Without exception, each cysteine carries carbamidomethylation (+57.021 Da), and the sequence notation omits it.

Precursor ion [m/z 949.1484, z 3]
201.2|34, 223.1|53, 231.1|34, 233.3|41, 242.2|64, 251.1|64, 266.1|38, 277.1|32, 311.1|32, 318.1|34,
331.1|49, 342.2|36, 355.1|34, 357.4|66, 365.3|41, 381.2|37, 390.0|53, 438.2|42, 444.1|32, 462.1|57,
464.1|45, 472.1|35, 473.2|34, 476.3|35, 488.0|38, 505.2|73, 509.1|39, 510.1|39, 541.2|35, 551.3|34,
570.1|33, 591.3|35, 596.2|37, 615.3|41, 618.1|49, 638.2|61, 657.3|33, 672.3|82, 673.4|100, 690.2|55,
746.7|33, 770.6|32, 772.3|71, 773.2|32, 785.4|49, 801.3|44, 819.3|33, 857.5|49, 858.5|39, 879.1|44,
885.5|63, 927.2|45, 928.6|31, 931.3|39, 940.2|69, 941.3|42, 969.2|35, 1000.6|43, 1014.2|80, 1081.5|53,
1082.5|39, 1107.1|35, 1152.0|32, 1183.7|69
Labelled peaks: 277.1 = a3+; 673.4 = y6+; 772.3 = y7+; 773.2 = y7+ M+1; 819.3 = b9+; 885.5 = y8+; 1000.6 = y9+; 1014.2 = y18++
Likeliest peptide: CGSSVGIASPPAVWSPYEDIVGTINIR
Probability correct: 90%
Could also be: nothing close
Mods: only the fixed ones | Formula: C126H197N33O40S | Calculated monoisotopic mass: 2844.4116 Da | Mass error: +4.1 ppm | Matched intensity: 16% | Cleavages seen: 5 of 26 | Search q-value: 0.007 | Source protein: Type II methyltransferase M2.BsuMI (ydiP, O34680) | Taxon: Bacillus subtilis | Precursor neutral mass: 2844.423 Da | Order not shown by the fragments: C1-S9, P10-E18, G22-R27

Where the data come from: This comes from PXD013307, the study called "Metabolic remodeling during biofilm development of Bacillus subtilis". The sample analysed here came from Bacillus subtilis subsp. subtilis NCIB 3610 = ATCC 6051 = DSM 10. Proteins were cut into peptides with trypsin. Fragmentation was done with HCD. Fragment m/z values are accurate only to about 0.5.